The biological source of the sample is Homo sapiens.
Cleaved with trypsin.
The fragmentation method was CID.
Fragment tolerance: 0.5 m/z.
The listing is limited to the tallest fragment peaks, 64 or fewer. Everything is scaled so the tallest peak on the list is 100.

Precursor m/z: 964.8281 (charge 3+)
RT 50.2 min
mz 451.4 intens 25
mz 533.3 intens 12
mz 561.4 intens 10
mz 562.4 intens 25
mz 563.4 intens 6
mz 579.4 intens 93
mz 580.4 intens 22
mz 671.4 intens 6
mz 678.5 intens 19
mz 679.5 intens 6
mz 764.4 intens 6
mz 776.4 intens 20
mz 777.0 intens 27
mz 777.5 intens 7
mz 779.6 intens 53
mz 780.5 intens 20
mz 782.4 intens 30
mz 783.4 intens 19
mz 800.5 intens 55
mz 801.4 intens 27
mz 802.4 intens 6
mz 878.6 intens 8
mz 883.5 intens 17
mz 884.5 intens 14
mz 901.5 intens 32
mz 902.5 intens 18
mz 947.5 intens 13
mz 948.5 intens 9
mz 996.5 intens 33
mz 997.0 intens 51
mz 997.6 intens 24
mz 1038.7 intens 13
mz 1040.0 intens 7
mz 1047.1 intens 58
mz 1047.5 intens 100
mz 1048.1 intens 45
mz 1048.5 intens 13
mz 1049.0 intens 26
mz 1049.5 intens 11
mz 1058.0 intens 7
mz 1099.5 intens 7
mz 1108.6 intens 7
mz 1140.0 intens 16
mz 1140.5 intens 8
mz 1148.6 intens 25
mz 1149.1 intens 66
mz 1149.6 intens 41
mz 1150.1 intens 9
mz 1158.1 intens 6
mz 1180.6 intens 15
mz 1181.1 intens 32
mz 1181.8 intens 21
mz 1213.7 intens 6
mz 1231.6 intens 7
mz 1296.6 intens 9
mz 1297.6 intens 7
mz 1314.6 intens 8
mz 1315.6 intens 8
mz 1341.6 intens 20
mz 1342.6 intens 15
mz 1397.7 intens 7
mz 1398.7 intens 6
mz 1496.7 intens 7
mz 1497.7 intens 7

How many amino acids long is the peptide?
The peptide is 25 residues long.

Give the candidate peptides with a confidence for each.
DSTQTPAVTPQSQPATTDSTVTVQK(tmtpro)
How sure: confident
Other candidates: none

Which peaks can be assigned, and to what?
y1: 451.4
b5: 533.3
y2-H2O: 561.4
y2-NH3: 562.4
y2-NH3 13C: 563.4
y2: 579.4
y2 13C: 580.4
b13^2: 671.4
y3: 678.5
y3 13C: 679.5
y12^2: 776.4
y4: 779.6
y4 13C: 780.5
b8-H2O: 782.4
b8: 800.5
b8 13C: 801.4
y5: 878.6
b9-H2O: 883.5
b9: 901.5
b9 13C: 902.5
y16^2: 996.5
y17^2: 1047.5
b23-H2O^2: 1148.6
y20^2: 1181.1
y8: 1181.8
b12: 1213.7
b13: 1341.6
b13 13C: 1342.6